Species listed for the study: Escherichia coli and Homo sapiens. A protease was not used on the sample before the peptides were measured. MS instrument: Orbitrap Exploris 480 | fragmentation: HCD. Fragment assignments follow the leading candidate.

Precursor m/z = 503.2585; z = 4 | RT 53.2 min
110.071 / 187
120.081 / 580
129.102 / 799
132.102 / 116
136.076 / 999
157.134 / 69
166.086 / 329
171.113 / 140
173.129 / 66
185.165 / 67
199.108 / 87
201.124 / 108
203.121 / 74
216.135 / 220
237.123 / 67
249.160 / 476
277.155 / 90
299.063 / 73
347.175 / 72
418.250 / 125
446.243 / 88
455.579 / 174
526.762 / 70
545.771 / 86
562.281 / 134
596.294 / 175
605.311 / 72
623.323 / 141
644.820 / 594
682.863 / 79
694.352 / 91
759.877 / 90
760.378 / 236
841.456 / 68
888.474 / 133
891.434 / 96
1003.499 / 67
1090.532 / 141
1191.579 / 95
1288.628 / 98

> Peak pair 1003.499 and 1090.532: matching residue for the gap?
They sit 87.033 apart, and that matches serine (S) (residue mass 87.032).

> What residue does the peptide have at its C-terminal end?
It is phenylalanine (F).

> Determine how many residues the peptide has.
Its length is 17 residues.

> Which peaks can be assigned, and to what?
120.081	immonium F
136.076	immonium Y
166.086	y1
171.113	int(PT-CO)
173.129	int(IS-CO)
199.108	int(PT)
201.124	int(IS)
216.135	int(SK)
237.123	y2
249.160	a2
277.155	b2
347.175	int(SKM)
446.243	int(SKMV)
545.771	y9++
596.294	y10++
605.311	b5-H2O
623.323	b5
644.820	y11++
694.352	y12++
759.877	y13++
760.378	y6
888.474	y7
1003.499	y8
1090.532	y9
1191.579	y10
1288.628	y11

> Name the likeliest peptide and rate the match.
YISKMVPTSDKGRFYAF
Confidence in the match: very strong
Other contenders: none

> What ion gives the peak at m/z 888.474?
The signal at m/z 888.474 corresponds to y7, namely the last 7 residues (KGRFYAF), charge 1+.

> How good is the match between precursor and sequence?
Calc. m/z 503.2593, error -1.6 ppm.

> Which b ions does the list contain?
b2 and b5.